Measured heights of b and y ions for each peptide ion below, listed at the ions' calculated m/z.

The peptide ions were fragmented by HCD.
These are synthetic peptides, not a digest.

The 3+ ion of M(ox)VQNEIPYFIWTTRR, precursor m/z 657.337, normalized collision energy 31
- 175.119; 20 [y1]
- 216.638; 2 [y3^2]
- 247.111; 18 [b2]
- 375.170; 9 [b3]
- 416.743; 1 [y6^2]
- 489.213; 2 [b4]
- 533.315; 2 [y4]
- 571.809; 3 [y8^2]
- 618.255; 4 [b5]
- 620.335; 61 [y9^2]
- 676.877; 33 [y10^2]
- 719.395; 4 [y5]
- 731.339; 1 [b6]
- 741.399; 23 [y11^2]
- 798.420; 63 [y12^2]
- 862.449; 100 [y13^2]
- 911.984; 11 [y14^2]
- 1239.663; 4 [y9]

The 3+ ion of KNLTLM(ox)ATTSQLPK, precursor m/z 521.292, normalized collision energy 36
- 147.113; 24 [y1]
- 243.145; 6 [b2]
- 244.166; 100 [y2]
- 356.229; 9 [b3]
- 357.250; 14 [y3]
- 359.202; 9 [b6^2]
- 457.277; 20 [b4]
- 485.308; 6 [y4]
- 539.284; 2 [b10^2]
- 570.361; 79 [b5]
- 572.340; 29 [y5]
- 673.388; 39 [y6]
- 717.396; 12 [b6]
- 774.436; 18 [y7]
- 788.433; 5 [b7]
- 845.473; 21 [y8]

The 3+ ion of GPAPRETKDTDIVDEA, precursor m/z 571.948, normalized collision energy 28
- 155.081; 8 [b2]
- 219.098; 6 [y2]
- 226.119; 8 [b3]
- 334.124; 9 [y3]
- 433.193; 1 [y4]
- 476.746; 2 [b9^2]
- 527.270; 4 [b10^2]
- 584.783; 27 [b11^2]
- 608.315; 1 [b6]
- 641.325; 60 [b12^2]
- 690.859; 40 [b13^2]
- 709.363; 3 [b7]
- 744.862; 2 [y13^2]
- 748.373; 100 [b14^2]
- 780.381; 2 [y14^2]
- 812.894; 26 [b15^2]
- 837.458; 3 [b8]
- 952.485; 3 [b9]
- 1053.532; 1 [b10]
- 1168.559; 2 [b11]

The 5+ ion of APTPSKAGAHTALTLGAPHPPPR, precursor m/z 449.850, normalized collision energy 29
- 169.097; 11 [b2]
- 175.119; 6 [y1]
- 233.642; 17 [y4^2]
- 270.145; 4 [b3]
- 272.172; 4 [y2]
- 302.172; 4 [y5^2]
- 350.698; 15 [y6^2]
- 369.224; 14 [y3]
- 386.217; 4 [y7^2]
- 414.727; 23 [y8^2]
- 459.743; 2 [b10^2]
- 466.277; 100 [y4]
- 471.269; 15 [y9^2]
- 510.267; 8 [b11^2]
- 521.793; 14 [y10^2]
- 545.786; 6 [b12^2]
- 578.335; 8 [y11^2]
- 602.328; 5 [b13^2]
- 603.336; 13 [y5]
- 613.854; 4 [y12^2]
- 627.015; 4 [y19^3]
- 653.362; 7 [b7]
- 659.366; 10 [y20^3]
- 664.378; 4 [y13^2]
- 700.389; 20 [y6]
- 732.907; 2 [y14^2]
- 771.426; 2 [y7]
- 828.448; 13 [y8]
- 832.455; 2 [y17^2]
- 941.532; 4 [y9]
- 1042.579; 2 [y10]

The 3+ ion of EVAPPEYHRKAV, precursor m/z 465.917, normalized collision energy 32
- 229.118; 6 [b2]
- 305.693; 1 [y5^2]
- 317.218; 2 [y3]
- 387.224; 6 [y6^2]
- 451.746; 6 [y7^2]
- 473.319; 5 [y4]
- 500.272; 96 [y8^2]
- 548.799; 100 [y9^2]
- 584.317; 12 [y10^2]
- 610.378; 11 [y5]
- 773.442; 19 [y6]
- 902.484; 13 [y7]
- 999.537; 49 [y8]

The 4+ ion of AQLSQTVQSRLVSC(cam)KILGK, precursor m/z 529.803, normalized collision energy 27
- 147.113; 3 [y1]
- 200.103; 58 [b2]
- 204.134; 2 [y2]
- 313.187; 8 [b3]
- 317.218; 2 [y3]
- 400.219; 1 [b4]
- 430.302; 2 [y4]
- 530.312; 100 [y14^3]
- 572.998; 10 [y15^3]
- 602.008; 37 [y16^3]
- 629.325; 2 [b6]
- 630.876; 7 [y11^2]
- 639.703; 69 [y17^3]
- 694.906; 26 [y12^2]
- 744.440; 17 [y13^2]
- 794.964; 37 [y14^2]
- 805.460; 6 [y7]
- 858.993; 13 [y15^2]
- 902.509; 14 [y16^2]
- 904.528; 1 [y8]

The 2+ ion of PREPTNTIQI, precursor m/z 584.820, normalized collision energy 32
- 132.102; 13 [y1]
- 254.161; 12 [b2]
- 260.160; 35 [y2]
- 291.156; 3 [b5^2]
- 348.177; 18 [b6^2]
- 373.245; 2 [y3]
- 383.204; 13 [b3]
- 398.701; 41 [b7^2]
- 455.243; 6 [b8^2]
- 480.257; 2 [b4]
- 519.272; 4 [b9^2]
- 581.304; 17 [b5]
- 695.347; 40 [b6]
- 796.395; 100 [b7]
- 909.479; 72 [b8]
- 1037.537; 12 [b9]

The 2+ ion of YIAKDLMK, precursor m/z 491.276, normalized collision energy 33
- 147.113; 17 [y1]
- 277.155; 15 [b2]
- 278.153; 9 [y2]
- 348.192; 1 [b3]
- 353.202; 4 [y6^2]
- 391.237; 11 [y3]
- 409.744; 9 [y7^2]
- 506.264; 14 [y4]
- 591.314; 6 [b5]
- 634.359; 12 [y5]
- 704.398; 6 [b6]
- 705.396; 100 [y6]
- 818.480; 17 [y7]
- 835.438; 2 [b7]

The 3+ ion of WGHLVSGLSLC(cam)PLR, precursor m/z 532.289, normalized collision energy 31
- 175.119; 18 [y1]
- 193.132; 3 [y3^2]
- 273.147; 15 [y4^2]
- 288.203; 4 [y2]
- 329.689; 6 [y5^2]
- 373.205; 2 [y6^2]
- 381.167; 8 [b3]
- 385.256; 81 [y3]
- 458.258; 2 [y8^2]
- 469.248; 5 [b9^2]
- 494.251; 11 [b4]
- 545.286; 100 [y4]
- 593.319; 14 [b5]
- 605.805; 1 [b11^2]
- 658.370; 36 [y5]
- 680.352; 5 [b6]
- 737.373; 22 [b7]
- 745.403; 46 [y6]
- 850.457; 17 [b8]
- 937.489; 17 [b9]
- 1002.540; 2 [y9]

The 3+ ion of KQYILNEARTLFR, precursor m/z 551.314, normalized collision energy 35
- 175.119; 17 [y1]
- 257.161; 5 [b2]
- 322.187; 2 [y2]
- 382.232; 22 [y6^2]
- 420.224; 2 [b3]
- 435.271; 1 [y3]
- 446.754; 2 [y7^2]
- 503.775; 7 [y8^2]
- 533.308; 2 [b4]
- 536.319; 4 [y4]
- 560.317; 21 [y9^2]
- 616.859; 25 [y10^2]
- 698.391; 100 [y11^2]
- 762.420; 65 [y12^2]

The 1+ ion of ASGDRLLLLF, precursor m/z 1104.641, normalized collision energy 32
- 279.170; 4 [y2]
- 331.125; 4 [b4]
- 487.226; 51 [b5]
- 600.310; 10 [b6]
- 713.394; 16 [b7]
- 774.524; 100 [y6]
- 826.478; 31 [b8]
- 939.562; 60 [b9]
- 946.572; 7 [y8]